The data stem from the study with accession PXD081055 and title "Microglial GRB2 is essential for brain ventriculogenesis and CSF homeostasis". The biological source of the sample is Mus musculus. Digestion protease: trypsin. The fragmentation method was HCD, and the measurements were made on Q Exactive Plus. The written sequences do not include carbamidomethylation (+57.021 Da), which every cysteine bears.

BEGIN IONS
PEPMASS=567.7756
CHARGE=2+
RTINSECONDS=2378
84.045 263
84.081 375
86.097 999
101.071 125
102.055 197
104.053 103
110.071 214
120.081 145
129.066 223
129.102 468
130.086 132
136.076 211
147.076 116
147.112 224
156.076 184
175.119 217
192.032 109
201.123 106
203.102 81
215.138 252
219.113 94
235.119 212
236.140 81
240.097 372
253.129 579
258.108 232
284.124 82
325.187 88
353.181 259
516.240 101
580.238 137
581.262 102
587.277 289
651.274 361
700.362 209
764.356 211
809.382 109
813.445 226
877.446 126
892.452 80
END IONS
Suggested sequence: EQLLAEM(ox)ER 0.99
Modifications: oxidation on M7 | Molecular formula: C46H79N13O18S | Precursor error: -1.8 ppm | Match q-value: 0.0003 | Protein match: Liprin-alpha-3 (Ppfia3, P60469) | Organism: Mus musculus | Observed mass: 1133.537 Da
Ions assigned: 175.119 [y(1)] | 580.238 [y(4)] | 651.274 [y(5)] | 764.356 [y(6)] | 877.446 [y(7)] | 258.108 [b(2)] | 516.240 [y(4)-CH4SO] | 587.277 [y(5)-CH4SO] | 700.362 [y(6)-CH4SO] | 813.445 [y(7)-CH4SO] | 240.097 [b(2)-H2O] | 353.181 [b(3)-H2O] | 102.055 [a(1)] | 84.045 [imm E-H2O] | 86.097 [imm L/I] | 101.071 [imm Q] | 104.053 [imm M]